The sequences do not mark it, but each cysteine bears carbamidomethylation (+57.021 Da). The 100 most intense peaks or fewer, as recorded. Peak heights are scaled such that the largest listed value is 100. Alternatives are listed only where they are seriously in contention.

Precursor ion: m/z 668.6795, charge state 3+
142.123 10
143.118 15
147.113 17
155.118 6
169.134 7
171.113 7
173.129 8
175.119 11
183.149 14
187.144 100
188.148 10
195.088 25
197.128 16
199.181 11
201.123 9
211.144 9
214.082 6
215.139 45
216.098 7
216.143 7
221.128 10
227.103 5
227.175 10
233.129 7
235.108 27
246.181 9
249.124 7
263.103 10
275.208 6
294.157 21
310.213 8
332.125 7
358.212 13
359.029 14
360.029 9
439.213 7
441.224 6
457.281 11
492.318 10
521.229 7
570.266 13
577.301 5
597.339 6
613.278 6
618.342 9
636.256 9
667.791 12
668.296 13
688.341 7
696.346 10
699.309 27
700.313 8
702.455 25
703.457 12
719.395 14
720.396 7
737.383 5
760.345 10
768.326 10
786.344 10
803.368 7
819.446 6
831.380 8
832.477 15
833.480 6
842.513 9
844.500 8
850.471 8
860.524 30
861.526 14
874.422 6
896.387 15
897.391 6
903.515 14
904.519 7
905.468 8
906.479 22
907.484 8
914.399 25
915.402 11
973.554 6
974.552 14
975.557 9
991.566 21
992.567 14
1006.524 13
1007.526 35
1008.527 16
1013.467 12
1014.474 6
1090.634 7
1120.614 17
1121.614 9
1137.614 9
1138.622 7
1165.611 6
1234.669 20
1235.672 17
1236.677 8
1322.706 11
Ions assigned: y8 (860.524), b6 (699.309), b2 (195.088), b8 (914.399), y6 (702.455), b3 (294.157), y9 (991.566), y1 (147.113), b8-H2O (896.387), y9+i (992.567), y8+i (861.526), PIF internal (358.212), b5 (570.266), y6+i (703.457), b9 (1013.467), b8+i (915.402), PIFV internal (457.281), b7 (786.344), y4 (492.318), b7-H2O (768.326), y2 (246.181), y8-H2O (842.513), y3²⁺ (173.129), y16²⁺ (905.468), b6+i (700.313), y10 (1090.634), b9+i (1014.474), b8-H2O+i (897.391), b4 (441.224), y9-H2O (973.554)
Call: GHVFEESQVMGTPIFVVK
Conf.: near certain
Error: -1.0 ppm
Share of listed intensity explained: 32%
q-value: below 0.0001
Source protein: Eukaryotic translation elongation factor 2b (LOC127362013, A0A8C4NWY4)
Position in protein: 773-790
Protein's organism: Dicentrarchus labrax
Precursor neutral mass: 2003.017 Da
Residues whose order the peaks leave open: G1-H2, G11-T12, P13-I14

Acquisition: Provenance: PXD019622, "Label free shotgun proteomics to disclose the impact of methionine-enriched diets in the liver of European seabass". Species of origin: Dicentrarchus labrax. Recorded for this sample: material: liver; time: 85 days of feeding. Peptides were produced with trypsin as the protease. Instrument | Q Exactive.